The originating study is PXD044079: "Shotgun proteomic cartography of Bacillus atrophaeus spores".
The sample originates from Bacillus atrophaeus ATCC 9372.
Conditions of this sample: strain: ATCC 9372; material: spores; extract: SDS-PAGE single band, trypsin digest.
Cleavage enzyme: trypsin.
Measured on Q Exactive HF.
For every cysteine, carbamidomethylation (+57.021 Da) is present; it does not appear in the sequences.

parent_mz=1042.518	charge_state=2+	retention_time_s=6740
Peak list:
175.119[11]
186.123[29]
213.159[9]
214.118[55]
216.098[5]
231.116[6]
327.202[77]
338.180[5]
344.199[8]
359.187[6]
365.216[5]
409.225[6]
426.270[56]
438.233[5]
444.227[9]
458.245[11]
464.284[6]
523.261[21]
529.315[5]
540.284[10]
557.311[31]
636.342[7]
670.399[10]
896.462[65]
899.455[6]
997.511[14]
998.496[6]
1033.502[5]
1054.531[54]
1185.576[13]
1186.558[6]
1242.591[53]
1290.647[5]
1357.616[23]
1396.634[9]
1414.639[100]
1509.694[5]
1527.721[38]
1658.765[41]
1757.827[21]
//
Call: NVIVMIGDGMGTPYINAYR [secure]
Mods: none; Backbone bonds with an ion: 15 of 18; From protein: Alkaline phosphatase 4 (BATR1942_02305, A0ABM5LUH3); Order not fixed by the main ion series: N1-V2, P13-Y14, N16-A17
Fragment assignments: 175.119 y1, 186.123 a2, 213.159 int VI, 214.118 b2, 231.116 int VM, 327.202 b3, 338.180 y2, 344.199 int IVM, 426.270 b4, 523.261 y4, 529.315 a5, 540.284 b5-NH3, 557.311 b5, 636.342 y5, 670.399 b6, 896.462 y7, 899.455 b9, 997.511 y8, 1054.531 y9, 1185.576 y10, 1242.591 y11, 1357.616 y12, 1396.634 y13-H2O, 1414.639 y13, 1527.721 y14, 1658.765 y15, 1757.827 y16